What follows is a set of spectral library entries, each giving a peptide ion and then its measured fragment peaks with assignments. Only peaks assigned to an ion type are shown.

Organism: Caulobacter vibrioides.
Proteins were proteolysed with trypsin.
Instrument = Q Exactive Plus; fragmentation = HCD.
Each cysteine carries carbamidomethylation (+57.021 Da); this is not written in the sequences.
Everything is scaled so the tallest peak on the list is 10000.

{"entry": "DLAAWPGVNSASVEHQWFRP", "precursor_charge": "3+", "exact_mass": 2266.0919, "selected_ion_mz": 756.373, "peaks": [
  {"mz": 159.092, "intensity": 2876, "ion": "immonium W"},
  {"mz": 185.127, "intensity": 422, "ion": "internal LA"},
  {"mz": 201.123, "intensity": 5518, "ion": "a2"},
  {"mz": 229.119, "intensity": 7310, "ion": "b2"},
  {"mz": 254.151, "intensity": 506, "ion": "internal PGV"},
  {"mz": 258.125, "intensity": 378, "ion": "internal AW"},
  {"mz": 272.171, "intensity": 559, "ion": "y2"},
  {"mz": 300.155, "intensity": 10000, "ion": "b3"},
  {"mz": 368.192, "intensity": 533, "ion": "internal PGVN"},
  {"mz": 371.192, "intensity": 3843, "ion": "b4"},
  {"mz": 419.242, "intensity": 640, "ion": "y3"},
  {"mz": 557.268, "intensity": 636, "ion": "b5"},
  {"mz": 605.322, "intensity": 1351, "ion": "y4"},
  {"mz": 729.348, "intensity": 1193, "ion": "y12 2+"},
  {"mz": 733.372, "intensity": 1493, "ion": "y5"},
  {"mz": 798.385, "intensity": 661, "ion": "y14-H2O 2+"},
  {"mz": 798.887, "intensity": 1274, "ion": "y14-NH3 2+"},
  {"mz": 807.394, "intensity": 1161, "ion": "y14 2+"},
  {"mz": 847.411, "intensity": 695, "ion": "y15-NH3 2+"},
  {"mz": 855.922, "intensity": 9380, "ion": "y15 2+"},
  {"mz": 870.430, "intensity": 2235, "ion": "y6"},
  {"mz": 948.956, "intensity": 1242, "ion": "y16 2+"},
  {"mz": 999.471, "intensity": 2261, "ion": "y7"},
  {"mz": 1098.543, "intensity": 513, "ion": "y8"},
  {"mz": 1185.582, "intensity": 2368, "ion": "y9"},
  {"mz": 1256.621, "intensity": 1362, "ion": "y10"},
  {"mz": 1343.658, "intensity": 1360, "ion": "y11"},
  {"mz": 1457.671, "intensity": 712, "ion": "y12"},
  {"mz": 1613.798, "intensity": 619, "ion": "y14"}
]}
P(correct): 99%